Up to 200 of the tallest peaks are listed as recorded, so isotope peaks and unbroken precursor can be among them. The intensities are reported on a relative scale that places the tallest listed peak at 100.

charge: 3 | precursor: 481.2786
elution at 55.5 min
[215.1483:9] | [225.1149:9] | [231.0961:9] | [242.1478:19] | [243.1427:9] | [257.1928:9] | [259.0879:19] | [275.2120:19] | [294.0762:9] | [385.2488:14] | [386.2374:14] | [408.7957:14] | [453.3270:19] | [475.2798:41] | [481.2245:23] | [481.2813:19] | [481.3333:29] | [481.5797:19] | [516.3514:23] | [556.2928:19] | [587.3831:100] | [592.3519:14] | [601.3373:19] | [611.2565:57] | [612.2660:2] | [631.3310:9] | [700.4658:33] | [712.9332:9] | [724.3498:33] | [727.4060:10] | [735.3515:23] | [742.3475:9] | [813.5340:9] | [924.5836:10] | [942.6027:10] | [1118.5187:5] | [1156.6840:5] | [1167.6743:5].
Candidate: QLEEELLALQKK (confidence 0.99)
Elemental formula: C64H112N16O21; Monoisotopic mass: 1440.8188 Da; Observed mass: 1440.814 Da; Order taken from the database: Q1-L2, L9-Q10
Annotated peaks: 587.3831 y(5), 611.2565 b(5)-H2O, 475.2798 precursor-H2O^3, 700.4658 y(6), 724.3498 b(6)-H2O, 516.3514 y(4), 242.1478 b(2), 275.2120 y(2), 386.2374 y(3)-NH3, 924.5836 y(8)-H2O, 942.6027 y(8), 257.1928 y(2)-H2O, 742.3475 b(6), 813.5340 y(7)

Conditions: Species: Oncorhynchus mykiss. Posterior intestinal mucosa scraped, pooled from 3 fish, lysed in urea/thiourea/CHAPS buffer, FASP digestion with trypsin/Lys-C, iRT peptides spiked; microflow C18 LC on TripleTOF 5600+, information-dependent acquisition (Top-40) for library, SWATH for quantification. The sample was digested using trypsin. Note that the instrument was TripleTOF 5600.